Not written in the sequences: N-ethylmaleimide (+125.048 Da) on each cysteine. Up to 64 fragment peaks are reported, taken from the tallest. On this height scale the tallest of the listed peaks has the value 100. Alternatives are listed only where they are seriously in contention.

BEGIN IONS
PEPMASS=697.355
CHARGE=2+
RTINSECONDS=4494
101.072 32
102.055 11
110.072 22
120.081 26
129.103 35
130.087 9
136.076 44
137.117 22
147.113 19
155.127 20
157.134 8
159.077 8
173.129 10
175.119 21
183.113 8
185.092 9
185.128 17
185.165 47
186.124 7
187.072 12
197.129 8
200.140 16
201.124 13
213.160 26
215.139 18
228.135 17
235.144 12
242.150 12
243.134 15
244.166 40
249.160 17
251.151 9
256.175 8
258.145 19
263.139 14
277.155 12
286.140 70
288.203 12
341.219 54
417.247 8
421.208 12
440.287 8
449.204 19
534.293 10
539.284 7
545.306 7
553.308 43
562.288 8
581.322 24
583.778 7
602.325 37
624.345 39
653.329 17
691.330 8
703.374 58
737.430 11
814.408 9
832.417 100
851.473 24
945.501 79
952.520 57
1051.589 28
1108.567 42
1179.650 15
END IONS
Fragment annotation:
175.119: y1
288.203: y2
417.247: y3
545.306: y4
602.325: y5
703.374: y6
832.417: y7
945.501: y8
1108.567: y9
187.072: b2
286.140: b3
449.204: b4
562.288: b5
691.330: b6
814.408: y7-H2O
159.077: a2
258.145: a3
421.208: a4
534.293: a5
101.072: Imm-Q
102.055: Imm-E
136.076: Imm-Y
Top candidate: ADVYLETGQELR
Certainty: 99%
Modifications: none
Formula: C60H96N16O22
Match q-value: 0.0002

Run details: The analysed material came from Drosophila melanogaster. Conditions of this sample: strain: S2R+; material: cells; silac mix: Hakai knockdown (heavy) vs lacZ control knockdown (light), forward. The protease here was trypsin. How were the spectra acquired? On Q Exactive Plus, using HCD.